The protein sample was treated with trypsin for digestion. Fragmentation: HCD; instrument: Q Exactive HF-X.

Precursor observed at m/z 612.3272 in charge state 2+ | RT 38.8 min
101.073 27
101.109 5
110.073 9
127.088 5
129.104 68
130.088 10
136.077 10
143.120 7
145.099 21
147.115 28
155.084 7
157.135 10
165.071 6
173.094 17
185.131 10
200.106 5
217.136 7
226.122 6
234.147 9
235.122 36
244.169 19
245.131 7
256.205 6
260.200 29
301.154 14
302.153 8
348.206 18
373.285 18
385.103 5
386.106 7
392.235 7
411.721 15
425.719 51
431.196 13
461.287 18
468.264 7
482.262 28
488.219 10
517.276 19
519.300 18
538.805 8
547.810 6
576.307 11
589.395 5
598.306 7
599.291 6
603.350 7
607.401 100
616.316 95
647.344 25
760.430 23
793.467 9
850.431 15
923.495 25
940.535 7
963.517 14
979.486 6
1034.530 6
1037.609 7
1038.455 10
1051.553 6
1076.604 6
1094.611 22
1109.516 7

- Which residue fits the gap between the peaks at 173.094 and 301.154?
  The distance between the peaks is 128.060, which fits the residue mass of glutamine (Q), 128.059.

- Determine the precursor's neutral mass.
  1222.640 Da, where the mass equals 2 times (m/z − 1.00728).

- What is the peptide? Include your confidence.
  1. TAQYLADNLSK [very strong, 99%]

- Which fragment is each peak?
  imm Q = 101.073, imm K = 101.109, y1-18 = 129.104, y1-17 = 130.088, imm Y = 136.077, a2 = 145.099, y1 = 147.115, b2-18 = 155.084, b2 = 173.094, y2 = 234.147, b3 = 301.154, y9-18(2+) = 517.276, y5 = 576.307, y6 = 647.344, y7 = 760.430, y8 = 923.495, y9-17 = 1034.530, y9 = 1051.553
Another precursor seems to contribute: KGPFADPHLLK (2+), giving y2 = 260.200, y3 = 373.285, y5 = 607.401, b6 = 616.316, y7 = 793.467, b8 = 850.431, y8 = 940.535, b9 = 963.517, b10 = 1076.604, y10 = 1094.611